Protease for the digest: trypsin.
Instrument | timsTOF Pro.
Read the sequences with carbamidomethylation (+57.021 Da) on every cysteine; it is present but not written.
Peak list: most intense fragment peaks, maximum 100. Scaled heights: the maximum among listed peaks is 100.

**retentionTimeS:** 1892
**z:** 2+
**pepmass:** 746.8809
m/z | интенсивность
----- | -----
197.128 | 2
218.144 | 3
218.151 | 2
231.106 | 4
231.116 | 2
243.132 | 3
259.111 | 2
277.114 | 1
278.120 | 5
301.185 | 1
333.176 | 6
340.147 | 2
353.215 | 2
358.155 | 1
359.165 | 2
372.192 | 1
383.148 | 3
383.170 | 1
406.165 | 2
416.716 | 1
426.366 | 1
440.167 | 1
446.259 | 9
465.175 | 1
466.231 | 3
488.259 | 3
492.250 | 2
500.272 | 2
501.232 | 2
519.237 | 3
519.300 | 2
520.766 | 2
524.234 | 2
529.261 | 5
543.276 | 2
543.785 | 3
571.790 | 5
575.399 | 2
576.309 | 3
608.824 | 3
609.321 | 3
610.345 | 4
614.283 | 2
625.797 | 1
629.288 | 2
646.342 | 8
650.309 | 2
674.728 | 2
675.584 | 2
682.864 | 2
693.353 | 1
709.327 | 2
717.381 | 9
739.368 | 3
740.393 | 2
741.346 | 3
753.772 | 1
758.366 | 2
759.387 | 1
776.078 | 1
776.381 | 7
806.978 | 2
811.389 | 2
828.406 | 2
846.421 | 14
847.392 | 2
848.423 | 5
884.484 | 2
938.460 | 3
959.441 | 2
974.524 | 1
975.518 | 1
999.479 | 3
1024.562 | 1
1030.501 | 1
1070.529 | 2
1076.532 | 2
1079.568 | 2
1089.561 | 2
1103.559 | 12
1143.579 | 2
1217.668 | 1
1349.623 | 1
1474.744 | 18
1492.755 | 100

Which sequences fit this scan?
EFLEKEAAELDAK (firm)

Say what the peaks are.
218.151 [y2] | 333.176 [y3] | 446.259 [y4] | 646.342 [y6] | 717.381 [y7] | 846.421 [y8] | 974.524 [y9] | 1103.559 [y10] | 608.824 [y11^2] | 277.114 [b2] | 519.237 [b4] | 776.381 [b6] | 828.406 [y8-H2O] | 543.276 [y10-H2O^2] | 259.111 [b2-H2O] | 372.192 [b3-H2O] | 501.232 [b4-H2O] | 758.366 [b6-H2O] | 1143.579 [b10-NH3] | 571.790 [b10-H2O^2] | 1492.755 [precursor] | 500.272 [int(LEKE)] | 609.321 [y11^2+i]

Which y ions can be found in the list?
y2, y3, y4, y6, y7, y8, y9, y10 and y11.